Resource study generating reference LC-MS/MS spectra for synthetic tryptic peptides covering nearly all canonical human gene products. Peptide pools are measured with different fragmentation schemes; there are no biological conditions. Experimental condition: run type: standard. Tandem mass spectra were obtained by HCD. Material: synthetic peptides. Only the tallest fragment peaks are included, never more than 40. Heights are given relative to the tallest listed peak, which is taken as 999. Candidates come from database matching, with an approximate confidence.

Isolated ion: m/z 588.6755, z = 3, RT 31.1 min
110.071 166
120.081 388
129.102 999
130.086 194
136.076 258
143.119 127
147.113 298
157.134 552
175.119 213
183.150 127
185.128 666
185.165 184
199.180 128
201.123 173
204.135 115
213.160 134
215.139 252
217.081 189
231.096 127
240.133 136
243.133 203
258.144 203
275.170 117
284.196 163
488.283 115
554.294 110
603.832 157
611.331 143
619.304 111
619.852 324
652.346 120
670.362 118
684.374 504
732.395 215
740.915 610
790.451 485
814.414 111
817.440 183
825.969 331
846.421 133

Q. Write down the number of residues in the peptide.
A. Number of residues: 16.

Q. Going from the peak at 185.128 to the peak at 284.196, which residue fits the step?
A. Gap: 99.068 | Match: valine (V) | Residue mass: 99.068

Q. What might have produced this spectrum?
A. IAVLESGSLRIHNVQK, probability 99%

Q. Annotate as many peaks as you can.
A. 110.07: immonium H | 129.10: y1-H2O | 130.09: y1-NH3 | 147.11: y1 | 157.13: a2 | 185.13: b2 | 185.17: VL-CO internal | 201.12: SL internal | 213.16: VL internal | 215.14: LE-CO internal | 217.08: ES internal | 243.13: LE internal | 258.14: y2-NH3 | 275.17: y2 | 284.20: b3 | 488.28: y4 | 619.85: y11²⁺ | 684.37: y12²⁺ | 732.40: y13-NH3²⁺ | 740.92: y13²⁺ | 790.45: y14²⁺ | 825.97: y15²⁺